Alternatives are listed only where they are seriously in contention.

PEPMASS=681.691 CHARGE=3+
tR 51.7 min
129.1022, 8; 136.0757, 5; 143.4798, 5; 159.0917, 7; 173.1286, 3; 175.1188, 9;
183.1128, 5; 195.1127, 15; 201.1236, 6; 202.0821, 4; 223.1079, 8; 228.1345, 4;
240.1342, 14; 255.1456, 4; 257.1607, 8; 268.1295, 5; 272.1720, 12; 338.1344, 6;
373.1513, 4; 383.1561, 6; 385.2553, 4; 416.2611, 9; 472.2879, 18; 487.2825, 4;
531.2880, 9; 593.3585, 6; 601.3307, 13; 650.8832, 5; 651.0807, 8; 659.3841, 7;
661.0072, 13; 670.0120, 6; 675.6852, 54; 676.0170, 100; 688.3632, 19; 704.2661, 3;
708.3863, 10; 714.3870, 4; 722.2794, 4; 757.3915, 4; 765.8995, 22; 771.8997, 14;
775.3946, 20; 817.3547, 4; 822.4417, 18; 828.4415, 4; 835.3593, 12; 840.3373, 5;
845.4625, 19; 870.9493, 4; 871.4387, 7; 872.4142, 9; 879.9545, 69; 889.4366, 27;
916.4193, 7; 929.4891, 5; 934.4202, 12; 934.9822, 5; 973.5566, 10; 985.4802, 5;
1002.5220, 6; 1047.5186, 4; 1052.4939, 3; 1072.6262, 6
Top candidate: [Carbamidomethyl]-QVDLDDDIVKWKDIQR, leaning
Fragment ions:
y(1) 175.1188
y(3) 416.2611
y(4) 531.2880
y(5) 659.3841
y(6) 845.4625
y(7) 973.5566
y(7)^2 487.2825
y(8) 1072.6262
y(9)^2 593.3585
y(11)^2 708.3863
y(12)^2 765.8995
y(13)^2 822.4417
y(14)^2 879.9545
y(15)^2 929.4891
b(14)^2 870.9493
y(6)-NH3 828.4415
y(12)-NH3^2 757.3915
y(14)-NH3^2 871.4387
b(2)-NH3 268.1295
b(3)-NH3 383.1561
b(7)-H2O 840.3373
b(9)-H2O 1052.4939
a(2) 257.1607
parent-H2O^3 675.6852
parent-NH3^3 676.0170
immonium W 159.0917

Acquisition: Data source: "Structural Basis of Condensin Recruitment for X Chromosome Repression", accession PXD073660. The sample derives from Caenorhabditis elegans. Conditions of this sample: treatment: BS3 cross-linking; dose: 0.5 mM BS3; extract: in-gel trypsin digest of cross-linked bands. The protease used was trypsin. Note that the instrument was Orbitrap Ascend.